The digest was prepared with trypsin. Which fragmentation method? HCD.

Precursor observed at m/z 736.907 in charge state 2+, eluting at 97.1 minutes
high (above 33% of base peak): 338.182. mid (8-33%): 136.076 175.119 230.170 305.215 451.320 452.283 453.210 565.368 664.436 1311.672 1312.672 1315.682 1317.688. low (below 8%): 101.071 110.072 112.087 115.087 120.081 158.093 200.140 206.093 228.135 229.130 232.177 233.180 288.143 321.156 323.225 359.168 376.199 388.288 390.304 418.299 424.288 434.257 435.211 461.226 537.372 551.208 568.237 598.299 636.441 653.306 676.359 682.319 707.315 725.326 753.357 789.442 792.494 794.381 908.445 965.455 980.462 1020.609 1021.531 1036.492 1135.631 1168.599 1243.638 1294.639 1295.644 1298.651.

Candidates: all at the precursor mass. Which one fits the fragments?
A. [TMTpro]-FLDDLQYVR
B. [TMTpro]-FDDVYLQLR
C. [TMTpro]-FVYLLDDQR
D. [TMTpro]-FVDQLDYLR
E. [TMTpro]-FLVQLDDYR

The answer is E.

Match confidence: very high
Fragment assignments: 101.071 = immonium Q | 112.087 = immonium R-NH3 | 120.081 = immonium F | 136.076 = immonium Y | 158.093 = y1-NH3 | 175.119 = y1 | 200.140 = internal VQ-CO | 228.135 = internal VQ | 305.215 = tag ion | 321.156 = y2-NH3 | 338.182 = y2 | 424.288 = a1 | 452.283 = b1 | 453.210 = y3 | 537.372 = a2 | 551.208 = y4-NH3 | 565.368 = b2 | 568.237 = y4 | 636.441 = a3 | 664.436 = b3 | 792.494 = b4 | 908.445 = y7 | 1020.609 = b6 | 1021.531 = y8 | 1135.631 = b7